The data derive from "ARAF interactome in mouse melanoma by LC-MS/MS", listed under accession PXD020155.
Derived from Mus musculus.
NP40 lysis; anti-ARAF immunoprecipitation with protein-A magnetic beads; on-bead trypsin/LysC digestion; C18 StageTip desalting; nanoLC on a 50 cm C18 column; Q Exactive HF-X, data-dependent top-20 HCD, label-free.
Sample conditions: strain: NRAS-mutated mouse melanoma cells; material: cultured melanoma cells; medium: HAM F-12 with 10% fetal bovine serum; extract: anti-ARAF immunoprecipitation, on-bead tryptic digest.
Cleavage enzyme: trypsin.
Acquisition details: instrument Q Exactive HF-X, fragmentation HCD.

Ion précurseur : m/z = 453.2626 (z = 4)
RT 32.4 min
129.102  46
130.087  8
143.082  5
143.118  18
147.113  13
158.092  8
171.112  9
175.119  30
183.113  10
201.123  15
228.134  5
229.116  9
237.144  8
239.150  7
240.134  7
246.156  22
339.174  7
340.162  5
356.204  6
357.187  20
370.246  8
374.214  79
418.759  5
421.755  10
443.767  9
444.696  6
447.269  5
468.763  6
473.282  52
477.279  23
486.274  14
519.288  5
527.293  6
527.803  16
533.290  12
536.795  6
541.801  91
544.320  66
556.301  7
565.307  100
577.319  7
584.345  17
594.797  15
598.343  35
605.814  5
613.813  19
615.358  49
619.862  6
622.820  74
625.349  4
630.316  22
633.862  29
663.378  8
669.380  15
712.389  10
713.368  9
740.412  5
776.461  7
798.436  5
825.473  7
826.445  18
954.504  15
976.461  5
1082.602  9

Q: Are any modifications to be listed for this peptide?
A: No modification to report.

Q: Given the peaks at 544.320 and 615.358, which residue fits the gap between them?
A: Gap 71.038: alanine (A), residue mass 71.037.

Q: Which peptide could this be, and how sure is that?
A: KQLVAREQEIAAVQAR, 0.99

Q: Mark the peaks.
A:
175.119 y_1
246.156 y_2
374.214 y_3
473.282 y_4
237.144 y_4^2
544.320 y_5
615.358 y_6
370.246 b_3
477.279 b_8^2
1082.602 b_9
541.801 b_9^2
598.343 b_10^2
633.862 b_11^2
669.380 b_12^2
158.092 y_1-NH3
356.204 y_3-H2O
357.187 y_3-NH3
527.293 y_5-NH3
712.389 y_13-NH3^2
239.150 b_2-H2O
240.134 b_2-NH3
468.763 b_8-NH3^2
533.290 b_9-NH3^2
625.349 b_11-NH3^2
143.082 internal AA
143.118 internal VA-CO
171.112 internal VA
228.134 internal VQ

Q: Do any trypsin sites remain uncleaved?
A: 2, after K1 and R6.

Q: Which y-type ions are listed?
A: y1, y2, y3, y4, y5 and y6.

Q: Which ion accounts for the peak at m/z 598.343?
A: The identity of the m/z 598.343 peak is b_10^2: the first 10 residues (KQLVAREQEI), charge 2+.